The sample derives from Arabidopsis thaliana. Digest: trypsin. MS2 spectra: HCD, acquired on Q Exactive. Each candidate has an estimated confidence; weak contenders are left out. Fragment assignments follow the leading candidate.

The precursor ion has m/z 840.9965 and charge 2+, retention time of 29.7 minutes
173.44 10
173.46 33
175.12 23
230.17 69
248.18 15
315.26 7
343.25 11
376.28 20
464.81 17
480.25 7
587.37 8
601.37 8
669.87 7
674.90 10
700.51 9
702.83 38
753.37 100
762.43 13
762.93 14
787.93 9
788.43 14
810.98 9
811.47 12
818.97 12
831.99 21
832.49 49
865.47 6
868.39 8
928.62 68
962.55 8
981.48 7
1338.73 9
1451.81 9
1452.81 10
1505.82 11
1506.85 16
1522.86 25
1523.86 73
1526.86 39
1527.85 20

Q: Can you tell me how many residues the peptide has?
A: A total of 10 residues.

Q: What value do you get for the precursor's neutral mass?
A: 1679.978 Da, where the mass equals 2 times (m/z − 1.00728).

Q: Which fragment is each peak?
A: 753.37 = y(6); 230.17 = tag ion; 928.62 = b(4); 832.49 = p-NH3++; 175.12 = y(1); 831.99 = p-H2O++; 1506.85 = b(9); 343.25 = b(1); 674.90 = b(7)++; 1338.73 = y(9); 700.51 = b(2); 601.37 = b(6)++; 868.39 = y(7); 315.26 = a(1); 480.25 = y(4); 981.48 = y(8); 669.87 = y(9)++

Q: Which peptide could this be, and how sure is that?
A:
1. (tmt)-LK(tmt)IDSWFGTR (confident, 99%)